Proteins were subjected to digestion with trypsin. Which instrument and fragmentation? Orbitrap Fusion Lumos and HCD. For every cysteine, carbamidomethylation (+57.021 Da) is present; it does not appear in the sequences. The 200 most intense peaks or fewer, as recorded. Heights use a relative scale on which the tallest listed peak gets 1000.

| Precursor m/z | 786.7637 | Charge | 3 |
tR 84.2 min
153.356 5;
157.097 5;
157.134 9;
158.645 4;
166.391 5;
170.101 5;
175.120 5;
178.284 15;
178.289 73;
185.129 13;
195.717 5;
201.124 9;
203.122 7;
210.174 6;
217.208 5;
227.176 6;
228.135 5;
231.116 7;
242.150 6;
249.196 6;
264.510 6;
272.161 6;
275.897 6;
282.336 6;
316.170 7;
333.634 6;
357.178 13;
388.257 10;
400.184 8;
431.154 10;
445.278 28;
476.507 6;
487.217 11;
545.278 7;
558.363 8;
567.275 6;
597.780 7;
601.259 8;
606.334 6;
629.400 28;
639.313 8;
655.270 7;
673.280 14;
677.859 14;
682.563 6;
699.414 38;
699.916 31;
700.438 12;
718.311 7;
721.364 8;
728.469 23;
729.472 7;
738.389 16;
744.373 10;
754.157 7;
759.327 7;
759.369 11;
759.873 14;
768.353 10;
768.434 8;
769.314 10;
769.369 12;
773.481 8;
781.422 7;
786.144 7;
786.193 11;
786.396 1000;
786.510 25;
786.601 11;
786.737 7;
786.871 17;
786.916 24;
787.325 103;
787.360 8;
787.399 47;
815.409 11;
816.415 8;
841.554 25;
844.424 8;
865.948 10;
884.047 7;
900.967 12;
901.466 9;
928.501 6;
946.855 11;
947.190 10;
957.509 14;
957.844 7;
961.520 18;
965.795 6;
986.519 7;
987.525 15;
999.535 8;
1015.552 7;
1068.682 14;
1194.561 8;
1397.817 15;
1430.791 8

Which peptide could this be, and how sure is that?
MVVSGAGAAAIACMNLLVALGLQK
Confidence: 0.99

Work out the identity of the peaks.
mz,ion
203.122,a2
231.116,b2
242.150,int ALG
388.257,y3
445.278,y4
545.278,b6
558.363,y5
629.400,y6
728.469,y7
729.472,y7+i
744.373,b9
815.409,b10
816.415,b10+i
841.554,y8
928.501,b11
999.535,b12
1068.682,y10
1430.791,y13

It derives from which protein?
NADP-dependent malic enzyme (maeB, P76558), residues 190 to 213.

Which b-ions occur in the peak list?
b2, b6, b9, b10, b11 and b12.

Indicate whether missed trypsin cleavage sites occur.
No missed sites.

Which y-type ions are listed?
y3, y4, y5, y6, y7, y8, y10 and y13.